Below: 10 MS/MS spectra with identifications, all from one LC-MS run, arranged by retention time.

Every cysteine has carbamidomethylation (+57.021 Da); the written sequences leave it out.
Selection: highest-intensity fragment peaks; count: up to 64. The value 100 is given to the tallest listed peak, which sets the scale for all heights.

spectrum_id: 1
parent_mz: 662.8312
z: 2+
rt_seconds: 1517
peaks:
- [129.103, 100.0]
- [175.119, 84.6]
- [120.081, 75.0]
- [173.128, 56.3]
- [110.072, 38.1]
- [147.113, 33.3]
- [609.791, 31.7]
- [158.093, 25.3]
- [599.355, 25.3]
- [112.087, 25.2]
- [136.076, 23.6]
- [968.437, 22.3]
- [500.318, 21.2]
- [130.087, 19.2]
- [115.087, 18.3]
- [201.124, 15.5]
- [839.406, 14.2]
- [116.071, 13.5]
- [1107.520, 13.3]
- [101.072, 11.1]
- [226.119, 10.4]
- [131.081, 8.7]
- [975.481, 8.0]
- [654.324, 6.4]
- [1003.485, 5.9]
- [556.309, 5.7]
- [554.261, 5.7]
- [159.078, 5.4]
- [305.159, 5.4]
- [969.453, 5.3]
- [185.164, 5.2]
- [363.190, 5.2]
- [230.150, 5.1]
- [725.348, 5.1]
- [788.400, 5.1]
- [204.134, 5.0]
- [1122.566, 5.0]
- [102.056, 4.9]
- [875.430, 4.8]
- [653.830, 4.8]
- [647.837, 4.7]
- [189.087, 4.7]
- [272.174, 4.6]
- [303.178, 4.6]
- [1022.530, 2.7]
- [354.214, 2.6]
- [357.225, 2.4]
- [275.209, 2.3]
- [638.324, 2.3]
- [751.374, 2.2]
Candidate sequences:
1. SLRENSTSQFR, 0.99
Mass error: -4.0 ppm
Share of listed intensity explained: 49%
Identified fragments: 175.119 -> y1 +R; 638.324 -> y5; 725.348 -> y6 +S; 839.406 -> y7 +N; 968.437 -> y8 +E; 201.124 -> b2 +SL; 357.225 -> b3 +R; 788.400 -> b7; 875.430 -> b8 +S; 1003.485 -> b9 +Q; 158.093 -> y1-NH3; 305.159 -> y2-NH3; 1107.520 -> y9-NH3; 554.261 -> y9-NH3²⁺; 173.128 -> a2; 653.830 -> precursor-H2O²⁺; 654.324 -> precursor-NH3²⁺; 189.087 -> internal ST; 101.072 -> imm. Q; 102.056 -> imm. E; 112.087 -> imm. R-NH3; 120.081 -> imm. F

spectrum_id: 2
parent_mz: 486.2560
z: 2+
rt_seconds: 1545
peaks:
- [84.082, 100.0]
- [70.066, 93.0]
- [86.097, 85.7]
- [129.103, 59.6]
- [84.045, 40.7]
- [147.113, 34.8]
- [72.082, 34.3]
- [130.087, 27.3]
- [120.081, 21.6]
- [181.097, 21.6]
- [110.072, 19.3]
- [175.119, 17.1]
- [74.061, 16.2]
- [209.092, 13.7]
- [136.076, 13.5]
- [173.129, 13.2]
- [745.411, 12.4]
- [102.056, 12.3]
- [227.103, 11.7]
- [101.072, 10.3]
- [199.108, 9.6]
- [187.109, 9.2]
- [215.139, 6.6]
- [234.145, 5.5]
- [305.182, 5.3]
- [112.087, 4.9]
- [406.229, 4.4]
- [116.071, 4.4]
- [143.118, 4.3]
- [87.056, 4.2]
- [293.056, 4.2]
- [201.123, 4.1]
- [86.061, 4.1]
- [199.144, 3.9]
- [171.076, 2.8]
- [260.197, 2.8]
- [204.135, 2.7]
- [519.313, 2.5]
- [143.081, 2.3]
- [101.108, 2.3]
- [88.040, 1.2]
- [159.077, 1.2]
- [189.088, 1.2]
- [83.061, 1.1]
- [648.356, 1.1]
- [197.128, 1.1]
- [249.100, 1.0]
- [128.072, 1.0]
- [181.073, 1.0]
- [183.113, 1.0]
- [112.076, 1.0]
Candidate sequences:
1. EPPELTGTK, 0.99
Mass error: +0.3 ppm
Share of listed intensity explained: 71%
Identified fragments: 147.113 -> y1 +K; 305.182 -> y3 +GT; 406.229 -> y4 +T; 519.313 -> y5 +L; 648.356 -> y6 +E; 745.411 -> y7 +P; 227.103 -> b2 +EP; 129.103 -> y1-H2O; 130.087 -> y1-NH3; 209.092 -> b2-H2O; 102.056 -> a1; 199.108 -> a2; 159.077 -> internal TG; 197.128 -> internal LT-H2O; 215.139 -> internal LT; 70.066 -> imm. P; 74.061 -> imm. T; 84.045 -> imm. E-H2O; 84.082 -> imm. K-NH3; 86.097 -> imm. L/I; 101.108 -> imm. K

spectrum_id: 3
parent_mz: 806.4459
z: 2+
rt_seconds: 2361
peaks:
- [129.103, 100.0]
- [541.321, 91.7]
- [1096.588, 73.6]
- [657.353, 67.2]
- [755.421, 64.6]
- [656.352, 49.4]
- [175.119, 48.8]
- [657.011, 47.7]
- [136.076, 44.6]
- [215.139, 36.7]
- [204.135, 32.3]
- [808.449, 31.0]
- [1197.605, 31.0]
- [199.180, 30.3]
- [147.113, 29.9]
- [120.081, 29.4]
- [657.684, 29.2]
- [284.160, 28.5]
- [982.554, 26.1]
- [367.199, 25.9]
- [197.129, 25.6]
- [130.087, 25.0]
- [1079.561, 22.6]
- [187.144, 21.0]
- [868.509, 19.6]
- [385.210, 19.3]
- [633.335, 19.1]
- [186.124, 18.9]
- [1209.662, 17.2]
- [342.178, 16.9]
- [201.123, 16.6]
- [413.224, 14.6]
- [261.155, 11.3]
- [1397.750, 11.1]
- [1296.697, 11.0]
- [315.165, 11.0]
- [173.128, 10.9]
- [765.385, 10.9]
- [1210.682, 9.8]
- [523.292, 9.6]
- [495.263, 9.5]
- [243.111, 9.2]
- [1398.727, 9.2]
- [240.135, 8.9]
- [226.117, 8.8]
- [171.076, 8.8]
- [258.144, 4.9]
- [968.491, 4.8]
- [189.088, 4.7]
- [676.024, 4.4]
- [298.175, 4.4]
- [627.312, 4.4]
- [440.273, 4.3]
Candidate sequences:
1. LTTSLNNLVDTHRK, 0.99
Mass error: +2.0 ppm
Share of listed intensity explained: 54%
Identified fragments: 147.113 -> y1 +K; 440.273 -> y3 +HR; 541.321 -> y4 +T; 656.352 -> y5 +D; 755.421 -> y6 +V; 868.509 -> y7 +L; 982.554 -> y8 +N; 1096.588 -> y9 +N; 1209.662 -> y10 +L; 1296.697 -> y11 +S; 1397.750 -> y12 +T; 215.139 -> b2 +LT; 129.103 -> y1-H2O; 130.087 -> y1-NH3; 1079.561 -> y9-NH3; 197.129 -> b2-H2O; 298.175 -> b3-H2O; 385.210 -> b4-H2O; 187.144 -> a2; 171.076 -> internal TS-H2O; 173.128 -> internal SL-CO; 189.088 -> internal TS; 201.123 -> internal SL; 315.165 -> internal SLN; 342.178 -> internal LNN

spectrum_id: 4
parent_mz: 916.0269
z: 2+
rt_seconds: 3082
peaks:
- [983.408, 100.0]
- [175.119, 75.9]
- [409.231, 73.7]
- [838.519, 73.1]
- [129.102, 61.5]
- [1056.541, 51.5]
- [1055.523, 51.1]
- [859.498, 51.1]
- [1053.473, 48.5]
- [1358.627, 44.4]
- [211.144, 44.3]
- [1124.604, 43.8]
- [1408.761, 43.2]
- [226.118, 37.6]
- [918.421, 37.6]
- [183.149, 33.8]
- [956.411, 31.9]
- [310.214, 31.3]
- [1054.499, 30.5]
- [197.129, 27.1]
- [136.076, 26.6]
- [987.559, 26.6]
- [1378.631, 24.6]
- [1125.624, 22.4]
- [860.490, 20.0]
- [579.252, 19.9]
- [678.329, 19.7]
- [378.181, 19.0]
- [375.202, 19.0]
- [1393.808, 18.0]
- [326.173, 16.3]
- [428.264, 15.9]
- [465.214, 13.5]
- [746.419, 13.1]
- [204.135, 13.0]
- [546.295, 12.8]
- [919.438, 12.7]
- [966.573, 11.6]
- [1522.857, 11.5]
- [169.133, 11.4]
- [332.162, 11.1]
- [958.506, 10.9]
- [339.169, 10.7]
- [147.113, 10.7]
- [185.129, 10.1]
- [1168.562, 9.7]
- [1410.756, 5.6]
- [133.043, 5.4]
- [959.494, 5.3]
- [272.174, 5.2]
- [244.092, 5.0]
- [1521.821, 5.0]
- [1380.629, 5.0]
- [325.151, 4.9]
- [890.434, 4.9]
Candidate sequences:
1. LPVIGNLHQLSLHPHR, 0.95
Mass error: +0.9 ppm
Share of listed intensity explained: 31%
Identified fragments: 175.119 -> y1 +R; 409.231 -> y3 +PH; 546.295 -> y4 +H; 746.419 -> y6 +SL; 859.498 -> y7 +L; 987.559 -> y8 +Q; 1124.604 -> y9 +H; 1408.761 -> y12 +GNL; 1521.821 -> y13 +I; 211.144 -> b2 +LP; 310.214 -> b3 +V; 183.149 -> a2

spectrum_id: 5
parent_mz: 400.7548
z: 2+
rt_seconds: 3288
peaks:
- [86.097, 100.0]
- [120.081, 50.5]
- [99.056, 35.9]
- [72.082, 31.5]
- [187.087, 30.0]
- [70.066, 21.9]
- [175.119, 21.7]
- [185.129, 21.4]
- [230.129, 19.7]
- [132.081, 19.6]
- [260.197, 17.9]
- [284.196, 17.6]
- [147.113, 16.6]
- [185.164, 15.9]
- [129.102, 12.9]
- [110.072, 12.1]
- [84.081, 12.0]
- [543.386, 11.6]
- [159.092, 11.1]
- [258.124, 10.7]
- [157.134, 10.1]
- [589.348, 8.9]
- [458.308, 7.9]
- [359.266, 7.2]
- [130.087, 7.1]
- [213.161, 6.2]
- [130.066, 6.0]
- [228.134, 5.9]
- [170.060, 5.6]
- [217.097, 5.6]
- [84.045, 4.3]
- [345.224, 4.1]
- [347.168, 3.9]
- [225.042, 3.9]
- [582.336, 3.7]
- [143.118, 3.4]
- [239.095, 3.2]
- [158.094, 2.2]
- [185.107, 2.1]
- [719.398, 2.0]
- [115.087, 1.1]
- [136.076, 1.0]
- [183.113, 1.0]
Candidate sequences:
1. AWAIVLK, 0.95
Mass error: -0.7 ppm
Share of listed intensity explained: 46%
Identified fragments: 147.113 -> y1 +K; 260.197 -> y2 +L; 359.266 -> y3 +V; 543.386 -> y5 +AI; 258.124 -> b2 +AW; 129.102 -> y1-H2O; 130.087 -> y1-NH3; 230.129 -> a2; 284.196 -> internal AIV; 72.082 -> imm. V; 84.081 -> imm. K-NH3; 86.097 -> imm. L/I; 159.092 -> imm. W

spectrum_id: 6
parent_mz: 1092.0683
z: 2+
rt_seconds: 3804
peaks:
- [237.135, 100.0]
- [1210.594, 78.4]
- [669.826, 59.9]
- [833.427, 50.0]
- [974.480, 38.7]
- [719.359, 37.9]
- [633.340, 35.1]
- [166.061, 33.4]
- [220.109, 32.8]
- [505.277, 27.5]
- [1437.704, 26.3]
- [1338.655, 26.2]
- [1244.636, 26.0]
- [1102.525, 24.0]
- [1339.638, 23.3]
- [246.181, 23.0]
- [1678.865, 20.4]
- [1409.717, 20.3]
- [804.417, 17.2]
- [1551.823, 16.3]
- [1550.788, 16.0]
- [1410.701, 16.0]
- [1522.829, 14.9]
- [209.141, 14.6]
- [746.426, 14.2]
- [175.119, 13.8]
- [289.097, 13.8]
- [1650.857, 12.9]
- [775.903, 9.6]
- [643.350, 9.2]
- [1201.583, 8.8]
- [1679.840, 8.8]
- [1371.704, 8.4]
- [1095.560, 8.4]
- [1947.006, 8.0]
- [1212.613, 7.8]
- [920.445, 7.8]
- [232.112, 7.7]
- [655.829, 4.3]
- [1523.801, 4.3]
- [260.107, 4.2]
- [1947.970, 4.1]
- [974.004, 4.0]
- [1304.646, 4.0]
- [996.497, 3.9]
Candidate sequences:
1. VHPDRLDYVDQVLGACVVK, 0.99
Mass error: +0.7 ppm
Share of listed intensity explained: 68%
Identified fragments: 246.181 -> y2 +VK; 505.277 -> y4 +CV; 633.340 -> y6 +GA; 746.426 -> y7 +L; 1947.006 -> y17; 974.004 -> y17²⁺; 237.135 -> b2 +VH; 833.427 -> b7; 996.497 -> b8 +Y; 1095.560 -> b9 +V; 1210.594 -> b10 +D; 1338.655 -> b11 +Q; 669.826 -> b11²⁺; 1437.704 -> b12 +V; 719.359 -> b12²⁺; 1550.788 -> b13 +L; 775.903 -> b13²⁺; 804.417 -> b14²⁺ +G; 1678.865 -> b15 +A; 209.141 -> a2; 1409.717 -> a12; 1650.857 -> a15; 232.112 -> internal CV-CO; 260.107 -> internal CV; 289.097 -> internal GAC

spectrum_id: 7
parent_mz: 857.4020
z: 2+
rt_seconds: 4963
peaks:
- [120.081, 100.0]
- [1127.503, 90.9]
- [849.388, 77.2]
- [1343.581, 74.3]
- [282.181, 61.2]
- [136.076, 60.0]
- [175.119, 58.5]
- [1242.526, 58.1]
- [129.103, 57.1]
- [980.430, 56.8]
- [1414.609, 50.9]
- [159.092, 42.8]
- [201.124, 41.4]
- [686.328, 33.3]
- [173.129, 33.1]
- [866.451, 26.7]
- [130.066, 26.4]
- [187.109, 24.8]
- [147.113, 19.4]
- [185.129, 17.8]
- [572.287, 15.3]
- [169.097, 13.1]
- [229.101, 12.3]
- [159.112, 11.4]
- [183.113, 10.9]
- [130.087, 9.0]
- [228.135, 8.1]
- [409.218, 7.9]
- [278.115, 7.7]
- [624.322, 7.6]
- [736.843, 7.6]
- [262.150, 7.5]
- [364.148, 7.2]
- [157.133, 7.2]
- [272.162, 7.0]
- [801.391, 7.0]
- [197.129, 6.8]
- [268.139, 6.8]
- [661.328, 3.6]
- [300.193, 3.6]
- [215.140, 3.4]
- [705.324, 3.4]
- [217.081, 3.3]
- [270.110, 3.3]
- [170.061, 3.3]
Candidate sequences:
1. VSLATDFMYNYFSR, 0.99
Mass error: +1.5 ppm
Share of listed intensity explained: 78%
Identified fragments: 175.119 -> y1 +R; 262.150 -> y2 +S; 409.218 -> y3 +F; 572.287 -> y4 +Y; 686.328 -> y5 +N; 849.388 -> y6 +Y; 980.430 -> y7 +M; 1127.503 -> y8 +F; 1242.526 -> y9 +D; 1343.581 -> y10 +T; 1414.609 -> y11 +A; 187.109 -> b2 +VS; 300.193 -> b3 +L; 169.097 -> b2-H2O; 282.181 -> b3-H2O; 159.112 -> a2; 157.133 -> internal LA-CO; 173.129 -> internal SL-CO; 183.113 -> internal SL-H2O; 185.129 -> internal LA; 201.124 -> internal SL; 217.081 -> internal TD; 272.162 -> internal SLA; 278.115 -> internal YN; 120.081 -> imm. F; 136.076 -> imm. Y

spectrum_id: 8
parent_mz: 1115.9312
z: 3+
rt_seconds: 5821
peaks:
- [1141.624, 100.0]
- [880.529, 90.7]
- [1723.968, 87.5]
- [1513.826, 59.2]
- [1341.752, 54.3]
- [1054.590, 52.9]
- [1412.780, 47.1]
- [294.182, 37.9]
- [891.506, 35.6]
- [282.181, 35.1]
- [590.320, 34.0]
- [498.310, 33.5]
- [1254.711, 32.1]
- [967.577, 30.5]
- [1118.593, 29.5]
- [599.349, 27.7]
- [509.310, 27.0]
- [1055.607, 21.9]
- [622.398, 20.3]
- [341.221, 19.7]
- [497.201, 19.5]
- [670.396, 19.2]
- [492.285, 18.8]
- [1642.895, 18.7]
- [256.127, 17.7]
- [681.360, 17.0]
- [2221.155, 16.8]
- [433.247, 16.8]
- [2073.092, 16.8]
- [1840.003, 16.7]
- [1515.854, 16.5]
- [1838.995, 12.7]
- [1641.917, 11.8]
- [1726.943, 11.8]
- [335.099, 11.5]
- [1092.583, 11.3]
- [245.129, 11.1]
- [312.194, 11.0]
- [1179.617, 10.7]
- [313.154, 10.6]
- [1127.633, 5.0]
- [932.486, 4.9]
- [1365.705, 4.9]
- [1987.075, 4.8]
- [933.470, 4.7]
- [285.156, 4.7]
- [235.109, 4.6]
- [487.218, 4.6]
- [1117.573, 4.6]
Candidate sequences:
1. GSSVSSPALLNIFSFDPITASLSSSPLATHTLK, 0.90
Mass error: +6.4 ppm
Share of listed intensity explained: 68%
Identified fragments: 498.310 -> y4; 599.349 -> y5 +T; 670.396 -> y6 +A; 880.529 -> y8 +PL; 1054.590 -> y10 +SS; 1141.624 -> y11 +S; 1254.711 -> y12 +L; 1341.752 -> y13 +S; 1412.780 -> y14 +A; 1513.826 -> y15 +T; 1723.968 -> y17 +PI; 1838.995 -> y18 +D; 2073.092 -> y20 +SF; 313.154 -> b4-H2O; 487.218 -> b6-H2O; 235.109 -> internal FS; 282.181 -> internal PAL; 294.182 -> internal PIT-H2O; 312.194 -> internal PIT; 341.221 -> internal LLN; 509.310 -> internal PALLN; 622.398 -> internal PALLNI; 1840.003 -> y18 M+1

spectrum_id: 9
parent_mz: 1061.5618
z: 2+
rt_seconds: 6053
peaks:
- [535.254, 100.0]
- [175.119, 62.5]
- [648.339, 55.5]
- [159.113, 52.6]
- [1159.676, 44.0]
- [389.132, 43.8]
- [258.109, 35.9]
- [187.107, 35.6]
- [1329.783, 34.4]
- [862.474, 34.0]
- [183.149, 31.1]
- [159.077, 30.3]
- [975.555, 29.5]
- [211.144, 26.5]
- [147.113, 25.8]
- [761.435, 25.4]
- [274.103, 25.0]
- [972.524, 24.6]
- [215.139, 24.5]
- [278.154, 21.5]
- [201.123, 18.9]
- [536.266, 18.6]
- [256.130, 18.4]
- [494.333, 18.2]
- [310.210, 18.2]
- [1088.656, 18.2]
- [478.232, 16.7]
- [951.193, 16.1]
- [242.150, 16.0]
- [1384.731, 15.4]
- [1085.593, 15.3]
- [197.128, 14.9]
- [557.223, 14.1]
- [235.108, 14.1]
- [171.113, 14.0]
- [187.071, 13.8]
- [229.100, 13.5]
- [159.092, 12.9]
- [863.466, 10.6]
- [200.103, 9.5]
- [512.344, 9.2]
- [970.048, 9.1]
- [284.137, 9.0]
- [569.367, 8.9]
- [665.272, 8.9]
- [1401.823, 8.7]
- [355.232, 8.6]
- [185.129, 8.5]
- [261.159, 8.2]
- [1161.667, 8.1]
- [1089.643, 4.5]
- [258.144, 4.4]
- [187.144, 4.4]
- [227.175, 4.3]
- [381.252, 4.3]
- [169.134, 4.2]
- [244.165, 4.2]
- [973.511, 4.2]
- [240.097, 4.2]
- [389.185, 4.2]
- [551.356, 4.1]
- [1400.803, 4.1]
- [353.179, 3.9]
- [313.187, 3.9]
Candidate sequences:
1. SVSADDFAGIALLTLIGAEMK, 0.99
Mass error: +3.0 ppm
Share of listed intensity explained: 61%
Identified fragments: 147.113 -> y1 +K; 278.154 -> y2 +M; 478.232 -> y4 +AE; 535.254 -> y5 +G; 648.339 -> y6 +I; 862.474 -> y8 +TL; 975.555 -> y9 +L; 1159.676 -> y11 +AL; 1329.783 -> y13 +GI; 187.107 -> b2 +SV; 389.185 -> y3-H2O; 256.130 -> b3-H2O; 557.223 -> b6-H2O; 159.113 -> a2; 159.077 -> internal SA; 171.113 -> internal GI; 185.129 -> internal IA; 187.071 -> internal AD; 187.144 -> internal LT-CO; 197.128 -> internal LT-H2O; 215.139 -> internal LT; 227.175 -> internal LL; 240.097 -> internal GAE-H2O; 242.150 -> internal AGI; 258.109 -> internal GAE; 258.144 -> internal VSA; 274.103 -> internal SAD; 313.187 -> internal AGIA; 355.232 -> internal GIAL; 389.132 -> internal SADD

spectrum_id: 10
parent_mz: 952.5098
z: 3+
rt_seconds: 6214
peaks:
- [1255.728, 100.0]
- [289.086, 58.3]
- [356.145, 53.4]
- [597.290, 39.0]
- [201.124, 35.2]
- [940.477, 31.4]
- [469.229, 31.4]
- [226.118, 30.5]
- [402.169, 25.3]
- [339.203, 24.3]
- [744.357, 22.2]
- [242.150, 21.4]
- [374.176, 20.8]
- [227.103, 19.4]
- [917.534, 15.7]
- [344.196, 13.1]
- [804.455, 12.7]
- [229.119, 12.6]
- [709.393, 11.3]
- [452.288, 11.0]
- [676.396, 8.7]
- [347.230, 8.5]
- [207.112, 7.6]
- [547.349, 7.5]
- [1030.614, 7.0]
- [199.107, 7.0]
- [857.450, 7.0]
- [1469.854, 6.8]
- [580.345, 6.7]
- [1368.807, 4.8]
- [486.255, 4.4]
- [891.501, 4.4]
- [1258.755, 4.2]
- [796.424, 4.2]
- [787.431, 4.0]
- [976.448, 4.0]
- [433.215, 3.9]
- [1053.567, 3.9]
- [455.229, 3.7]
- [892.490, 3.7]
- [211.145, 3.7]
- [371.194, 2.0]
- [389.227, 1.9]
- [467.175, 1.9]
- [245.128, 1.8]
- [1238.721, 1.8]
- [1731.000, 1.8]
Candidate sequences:
1. [+42.0106]-MDLQPEELQFLTIPQLLQESISIK, 0.90
Mass error: +1.3 ppm
Share of listed intensity explained: 67%
Identified fragments: 347.230 -> y3 +SIK; 547.349 -> y5 +SI; 676.396 -> y6 +E; 804.455 -> y7 +Q; 917.534 -> y8 +L; 1030.614 -> y9 +L; 1255.728 -> y11 +PQ; 1368.807 -> y12 +I; 1469.854 -> y13 +T; 289.086 -> b2 +[+42.0106]-MD; 402.169 -> b3 +L; 787.431 -> y7-NH3; 1238.721 -> y11-NH3; 374.176 -> a3; 339.203 -> internal LQP; 356.145 -> internal PEE; 371.194 -> internal ELQ; 452.288 -> internal IPQL; 469.229 -> internal PEEL; 580.345 -> internal PQLLQ; 597.290 -> internal PEELQ; 709.393 -> internal PQLLQE; 744.357 -> internal PEELQF

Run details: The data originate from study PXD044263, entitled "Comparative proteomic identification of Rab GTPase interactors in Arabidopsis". The sample is from Arabidopsis thaliana. The study sought candidate interactors of post-Golgi Rab GTPases in Arabidopsis roots. GFP-tagged RAB-A5c, RAB-A2a and RAB-G3f were pulled down with anti-GFP beads from crosslinked microsomes, with untagged wild-type Col-0 plants as control, about three replicates per line. Interactor lists were ranked by comparing the proteomes. The sample: strain: Col-0; material: roots; treatment: naphthyl acetic acid; dose: 5 µM; time: 3 days after treatment (17 days growth); medium: 0.3x Murashige and Skoog, 1% sucrose, liquid; extract: anti-GFP co-immunoprecipitation of crosslinked microsomes. The protease used was trypsin. Instrument: Q Exactive.